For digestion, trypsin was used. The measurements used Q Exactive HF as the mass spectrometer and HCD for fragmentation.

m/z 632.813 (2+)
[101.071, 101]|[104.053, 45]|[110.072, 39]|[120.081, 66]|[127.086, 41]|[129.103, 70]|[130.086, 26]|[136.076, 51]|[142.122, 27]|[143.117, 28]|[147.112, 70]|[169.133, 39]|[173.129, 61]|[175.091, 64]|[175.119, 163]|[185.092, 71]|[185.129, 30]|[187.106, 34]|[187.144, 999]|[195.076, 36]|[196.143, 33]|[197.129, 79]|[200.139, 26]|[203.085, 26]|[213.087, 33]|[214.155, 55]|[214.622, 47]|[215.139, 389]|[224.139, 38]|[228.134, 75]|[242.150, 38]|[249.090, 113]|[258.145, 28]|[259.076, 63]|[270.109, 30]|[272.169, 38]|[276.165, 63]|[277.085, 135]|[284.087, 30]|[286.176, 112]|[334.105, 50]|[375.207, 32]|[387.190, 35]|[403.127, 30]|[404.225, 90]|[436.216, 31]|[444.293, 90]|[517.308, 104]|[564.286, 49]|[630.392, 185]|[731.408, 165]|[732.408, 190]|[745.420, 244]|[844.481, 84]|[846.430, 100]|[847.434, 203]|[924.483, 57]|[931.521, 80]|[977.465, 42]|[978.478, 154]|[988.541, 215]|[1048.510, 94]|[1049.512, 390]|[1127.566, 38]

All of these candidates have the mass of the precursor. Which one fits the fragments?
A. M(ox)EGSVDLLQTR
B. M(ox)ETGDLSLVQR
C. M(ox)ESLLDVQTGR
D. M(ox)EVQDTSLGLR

Final answer: A, M(ox)EGSVDLLQTR. Matched b and y ions: 11 for A, 3 for B, 3 for C and 3 for D.

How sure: 99%
Fragment matches: 101.071 = imm(Q), 104.053 = imm(M), 175.119 = y1, 213.087 = b2-CH4SO, 249.090 = a2, 259.076 = b2-H2O, 270.109 = b3-CH4SO, 276.165 = y2, 277.085 = b2, 334.105 = b3, 403.127 = b4-H2O, 404.225 = y3, 517.308 = y4, 630.392 = y5, 745.420 = y6, 844.481 = y7, 931.521 = y8, 988.541 = y9